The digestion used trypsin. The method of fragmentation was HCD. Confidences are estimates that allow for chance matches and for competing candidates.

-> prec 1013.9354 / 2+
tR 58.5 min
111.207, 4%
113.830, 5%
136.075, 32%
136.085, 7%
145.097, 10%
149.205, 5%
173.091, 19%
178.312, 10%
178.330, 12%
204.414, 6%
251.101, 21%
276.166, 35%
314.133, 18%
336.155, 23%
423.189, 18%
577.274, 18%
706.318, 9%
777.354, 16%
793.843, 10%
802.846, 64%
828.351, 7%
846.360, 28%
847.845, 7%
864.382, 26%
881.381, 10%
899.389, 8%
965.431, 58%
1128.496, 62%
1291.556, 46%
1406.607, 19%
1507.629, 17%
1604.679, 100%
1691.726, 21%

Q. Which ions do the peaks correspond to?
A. y13 (1604.679), y13++ (802.846), y9 (1128.496), y8 (965.431), y10 (1291.556), y2 (276.166), immonium Y (136.075), y14++ (846.360), y7 (864.382), b3 (336.155), int YS (251.101), y14 (1691.726), b2 (173.091), y11 (1406.607), b4 (423.189), int PTD (314.133), y4 (577.274), y12 (1507.629), y6 (777.354), y13-H2O++ (793.843), a2 (145.097), b8-H2O (881.381), y5 (706.318), b8 (899.389)

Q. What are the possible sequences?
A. TAYSPTDYYTSAEWDTR
Match probability: 99%

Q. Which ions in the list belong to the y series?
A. y2, y4, y5, y6, y7, y8, y9, y10, y11, y12, y13 and y14.

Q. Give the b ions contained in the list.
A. b2, b3, b4 and b8.